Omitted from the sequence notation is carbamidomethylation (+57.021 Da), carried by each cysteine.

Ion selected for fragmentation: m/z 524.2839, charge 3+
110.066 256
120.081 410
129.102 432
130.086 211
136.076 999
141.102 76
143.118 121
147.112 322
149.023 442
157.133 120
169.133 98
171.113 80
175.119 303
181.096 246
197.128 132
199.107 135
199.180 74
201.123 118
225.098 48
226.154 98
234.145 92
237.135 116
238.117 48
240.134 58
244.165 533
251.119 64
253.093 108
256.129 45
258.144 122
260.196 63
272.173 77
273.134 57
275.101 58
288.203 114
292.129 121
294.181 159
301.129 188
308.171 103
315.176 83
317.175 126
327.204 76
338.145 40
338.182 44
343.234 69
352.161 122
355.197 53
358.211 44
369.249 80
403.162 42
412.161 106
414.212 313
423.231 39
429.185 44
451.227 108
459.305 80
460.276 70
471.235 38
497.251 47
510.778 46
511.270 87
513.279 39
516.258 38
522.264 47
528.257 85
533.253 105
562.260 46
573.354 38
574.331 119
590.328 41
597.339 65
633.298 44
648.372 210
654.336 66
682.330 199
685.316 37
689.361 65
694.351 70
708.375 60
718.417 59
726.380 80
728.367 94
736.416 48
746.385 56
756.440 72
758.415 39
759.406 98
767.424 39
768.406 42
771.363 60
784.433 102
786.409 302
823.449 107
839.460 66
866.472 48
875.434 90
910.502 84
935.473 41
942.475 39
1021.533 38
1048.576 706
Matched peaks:
m/z 147.112: y1 +K
m/z 294.181: y2 +F
m/z 197.128: y3++ +V
m/z 648.372: y6 +PTG
m/z 237.135: b2 +VH
m/z 308.171: b3 +A
m/z 471.235: b4 +Y
m/z 528.257: b5 +G
m/z 682.330: b7 +PG
m/z 129.102: y1-H2O
m/z 130.086: y1-NH3
m/z 758.415: y7-H2O
m/z 759.406: y7-NH3
m/z 110.066: b2-H2O++
m/z 654.336: a7
m/z 238.117: internal PTG-H2O
m/z 240.134: internal TGV-H2O
m/z 256.129: internal PTG
m/z 258.144: internal TGV
m/z 292.129: internal AYG
m/z 355.197: internal PTGV
m/z 429.185: internal HAYG
m/z 120.081: imm. F
m/z 136.076: imm. Y
Putative peptide: VHAYGPGLQPTGVFK
Reliability: 0.99
Runners-up: -
Formula: C74H111N19O19; Calculated monoisotopic mass: 1569.8304 Da; Precursor error: -0.3 ppm; Intensity explained: 36%; Bond coverage: 9 of 14; Precursor neutral mass: 1569.830 Da; Order taken from the database: V1-H2, P6-G7, L8-Q9, P10-G12

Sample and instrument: The material is from Schistosoma mansoni. The sample: material: male head; time: adult, 45 days after mouse infection; sex: male. Enzymatic digestion was performed using trypsin.